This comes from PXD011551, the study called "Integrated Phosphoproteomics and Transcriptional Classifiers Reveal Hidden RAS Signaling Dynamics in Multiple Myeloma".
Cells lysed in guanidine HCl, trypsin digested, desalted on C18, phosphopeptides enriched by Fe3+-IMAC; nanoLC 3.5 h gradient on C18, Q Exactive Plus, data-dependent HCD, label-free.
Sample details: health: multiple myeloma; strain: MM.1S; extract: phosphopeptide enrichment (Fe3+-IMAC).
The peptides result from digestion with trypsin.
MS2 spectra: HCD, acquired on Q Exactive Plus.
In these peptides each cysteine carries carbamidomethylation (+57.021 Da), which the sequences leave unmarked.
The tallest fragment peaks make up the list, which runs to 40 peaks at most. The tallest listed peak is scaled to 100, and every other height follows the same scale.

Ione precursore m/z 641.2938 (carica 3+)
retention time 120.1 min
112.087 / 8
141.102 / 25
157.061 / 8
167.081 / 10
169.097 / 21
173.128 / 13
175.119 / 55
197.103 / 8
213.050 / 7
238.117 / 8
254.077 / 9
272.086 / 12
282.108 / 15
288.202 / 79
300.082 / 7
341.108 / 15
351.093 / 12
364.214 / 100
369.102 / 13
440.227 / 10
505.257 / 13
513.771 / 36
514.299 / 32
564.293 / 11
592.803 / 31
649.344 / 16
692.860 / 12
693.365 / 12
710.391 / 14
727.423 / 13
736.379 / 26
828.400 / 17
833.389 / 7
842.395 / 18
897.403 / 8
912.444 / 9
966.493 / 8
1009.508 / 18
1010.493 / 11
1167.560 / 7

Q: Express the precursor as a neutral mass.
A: The value is 1920.860 Da, the product of (m/z − 1.00728) and 3.

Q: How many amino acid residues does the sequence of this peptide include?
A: The peptide has 18 residues.

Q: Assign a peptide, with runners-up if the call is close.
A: APS[+79.9663]DSSLGTPSDGRPELR
P(correct): 95%

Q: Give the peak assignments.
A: 364.214 -> y6^2+ | 288.202 -> y2 | 175.119 -> y1 | 513.771 -> y9^2+ | 514.299 -> y4 | 592.803 -> y11^2+ | 736.379 -> y14^2+ | 141.102 -> a2 | 169.097 -> b2 | 1009.508 -> y9-17 | 828.400 -> y16-98^2+ | 649.344 -> y12^2+ | 710.391 -> y6-17 | 727.423 -> y6 | 505.257 -> y9-17^2+ | 693.365 -> y13^2+ isotope | 692.860 -> y13^2+ | 564.293 -> y10^2+ | 440.227 -> int(GRPE) | 912.444 -> y8-17 | 238.117 -> b3-98 | 112.087 -> imm(R-17)

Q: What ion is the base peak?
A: Identity of m/z 364.214: y6^2+ - the last 6 residues (GRPELR), charge 2+.